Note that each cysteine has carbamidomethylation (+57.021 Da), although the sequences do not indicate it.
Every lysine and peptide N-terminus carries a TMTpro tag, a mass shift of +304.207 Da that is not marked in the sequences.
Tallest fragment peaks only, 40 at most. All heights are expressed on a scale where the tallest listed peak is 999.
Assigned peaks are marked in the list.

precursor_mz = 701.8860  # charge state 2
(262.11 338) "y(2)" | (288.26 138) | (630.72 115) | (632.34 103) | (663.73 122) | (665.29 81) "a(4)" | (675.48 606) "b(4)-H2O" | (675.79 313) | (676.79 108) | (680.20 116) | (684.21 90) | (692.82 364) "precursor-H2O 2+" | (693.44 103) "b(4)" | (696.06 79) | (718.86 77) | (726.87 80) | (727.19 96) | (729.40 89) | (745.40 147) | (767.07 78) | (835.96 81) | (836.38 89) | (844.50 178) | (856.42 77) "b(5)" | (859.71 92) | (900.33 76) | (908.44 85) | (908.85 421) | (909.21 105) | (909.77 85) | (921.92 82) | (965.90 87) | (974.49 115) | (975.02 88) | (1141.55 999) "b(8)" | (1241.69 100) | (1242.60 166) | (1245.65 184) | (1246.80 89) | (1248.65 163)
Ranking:
1) GAFLYAVDSR - probable
PTMs: only the fixed ones
Formula: C58[13C]7H100N14[15N]2O18
Calculated mass: 1401.7577 Da
Intensity explained: 39%
Bond coverage: 3 of 9
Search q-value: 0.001
From protein: Integral membrane protein (KY5_3601c, A0A291QAA5)
Residues: 64-73
Taxon: Streptomyces formicae
Order not fixed by the main ion series: G1-L4, A6-D8, S9-R10

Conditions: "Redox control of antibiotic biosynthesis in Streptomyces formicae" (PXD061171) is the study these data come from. The origin of the sample is Streptomyces formicae. Sample details: material: whole-cell biomass; medium: SFM agar; time: 5 days growth. enzyme=trypsin. The measurements used Orbitrap Eclipse as the mass spectrometer and CID for fragmentation. Fragments were measured at unit resolution, so match them within 0.5 m/z.